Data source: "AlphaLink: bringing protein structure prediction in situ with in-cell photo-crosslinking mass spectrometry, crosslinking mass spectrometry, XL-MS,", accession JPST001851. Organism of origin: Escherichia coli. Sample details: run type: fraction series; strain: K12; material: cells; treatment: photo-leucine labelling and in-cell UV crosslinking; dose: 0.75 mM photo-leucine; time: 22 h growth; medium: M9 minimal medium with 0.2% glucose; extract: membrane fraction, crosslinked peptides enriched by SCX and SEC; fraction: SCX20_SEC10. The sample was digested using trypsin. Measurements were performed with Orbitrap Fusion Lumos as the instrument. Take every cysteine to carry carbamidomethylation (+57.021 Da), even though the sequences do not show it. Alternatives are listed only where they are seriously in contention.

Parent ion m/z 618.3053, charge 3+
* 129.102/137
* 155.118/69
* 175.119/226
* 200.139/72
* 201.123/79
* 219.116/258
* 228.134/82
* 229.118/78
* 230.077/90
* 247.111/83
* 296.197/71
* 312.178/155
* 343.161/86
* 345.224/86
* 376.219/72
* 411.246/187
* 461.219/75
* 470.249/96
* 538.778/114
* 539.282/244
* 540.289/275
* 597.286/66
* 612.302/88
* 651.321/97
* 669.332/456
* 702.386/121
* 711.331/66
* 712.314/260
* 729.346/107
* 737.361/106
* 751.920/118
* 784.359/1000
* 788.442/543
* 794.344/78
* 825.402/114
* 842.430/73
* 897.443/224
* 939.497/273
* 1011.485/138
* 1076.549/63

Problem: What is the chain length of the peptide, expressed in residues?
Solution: Residue count: 15.

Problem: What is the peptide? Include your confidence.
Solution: QDEKLDINIDEEVHR (confidence 0.99)

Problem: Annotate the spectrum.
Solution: 175.119 (y1); 200.139 (int IN-CO); 201.123 (int LD-CO); 228.134 (int IN); 229.118 (int LD); 312.178 (y2); 343.161 (int DIN); 411.246 (y3); 540.289 (y4); 597.286 (b5-NH3); 612.302 (prec-H2O+++); 651.321 (y5-H2O); 669.332 (y5); 711.331 (b6-H2O); 712.314 (b6-NH3); 729.346 (b6); 784.359 (y6); 825.402 (b7-NH3); 842.430 (b7); 897.443 (y7); 1011.485 (y8)

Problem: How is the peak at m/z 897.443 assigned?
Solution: m/z 897.443 is identified as y7, representing the last 7 residues (IDEEVHR), charge 1+.